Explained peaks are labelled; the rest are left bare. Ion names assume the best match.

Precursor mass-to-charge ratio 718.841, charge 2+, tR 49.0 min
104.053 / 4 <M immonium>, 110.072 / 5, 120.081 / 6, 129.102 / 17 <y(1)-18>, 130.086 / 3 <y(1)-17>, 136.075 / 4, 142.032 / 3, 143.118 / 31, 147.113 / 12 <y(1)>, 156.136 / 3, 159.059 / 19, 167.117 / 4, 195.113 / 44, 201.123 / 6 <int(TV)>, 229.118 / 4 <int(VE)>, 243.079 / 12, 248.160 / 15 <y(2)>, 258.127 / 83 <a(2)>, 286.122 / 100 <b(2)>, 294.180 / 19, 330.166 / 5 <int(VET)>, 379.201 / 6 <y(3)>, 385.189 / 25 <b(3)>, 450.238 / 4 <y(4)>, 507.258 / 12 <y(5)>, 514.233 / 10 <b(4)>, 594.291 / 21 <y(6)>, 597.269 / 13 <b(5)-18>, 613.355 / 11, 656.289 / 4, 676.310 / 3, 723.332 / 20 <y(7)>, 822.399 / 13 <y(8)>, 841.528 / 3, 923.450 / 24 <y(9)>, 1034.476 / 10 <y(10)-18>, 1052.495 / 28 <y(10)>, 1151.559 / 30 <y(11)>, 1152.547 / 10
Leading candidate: [Delta:H(2)C(2)]-VC[Carbamidomethyl]VETVESGAMTK - 0.85; or another sequence or form - 0.15
Calculated mass: 1435.6687 Da
Share of listed intensity explained: 72%
Bond coverage: 11 of 12
Source protein: Isocitrate dehydrogenase [NADP], mitochondrial (IDH2, P48735)
Taxon: Homo sapiens
Measured neutral mass: 1435.667 Da
Residues the ladder does not order: V1-C2

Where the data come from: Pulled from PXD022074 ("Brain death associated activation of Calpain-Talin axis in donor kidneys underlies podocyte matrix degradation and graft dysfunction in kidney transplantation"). The biological material was derived from Homo sapiens. Sample conditions: run type: fraction series; material: kidney cortex biopsy, pooled; fraction: gel slice 15. Proteolysis was carried out with trypsin. The peptides were measured on Q Exactive HF.